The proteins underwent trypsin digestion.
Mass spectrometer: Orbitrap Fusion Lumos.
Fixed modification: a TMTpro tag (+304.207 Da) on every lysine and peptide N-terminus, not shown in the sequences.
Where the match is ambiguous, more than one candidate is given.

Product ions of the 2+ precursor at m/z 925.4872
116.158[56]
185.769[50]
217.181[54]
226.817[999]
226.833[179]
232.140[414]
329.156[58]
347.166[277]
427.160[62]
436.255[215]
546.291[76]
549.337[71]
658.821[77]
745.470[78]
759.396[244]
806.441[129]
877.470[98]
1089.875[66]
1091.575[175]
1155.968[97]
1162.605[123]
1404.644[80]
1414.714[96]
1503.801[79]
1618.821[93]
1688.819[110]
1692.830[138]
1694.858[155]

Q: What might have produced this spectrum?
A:
1. MLQEAVDALLDN(deam)GR (confidence 0.99)

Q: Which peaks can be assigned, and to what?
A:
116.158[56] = none
185.769[50] = none
217.181[54] = none
226.817[999] = none
226.833[179] = none
232.140[414] = y2
329.156[58] = y3-18
347.166[277] = y3
427.160[62] = none
436.255[215] = b1
546.291[76] = none
549.337[71] = b2
658.821[77] = none
745.470[78] = none
759.396[244] = y7
806.441[129] = b4
877.470[98] = b5
1089.875[66] = none
1091.575[175] = b7
1155.968[97] = none
1162.605[123] = b8
1404.644[80] = none
1414.714[96] = y13
1503.801[79] = b11
1618.821[93] = b12
1688.819[110] = none
1692.830[138] = none
1694.858[155] = none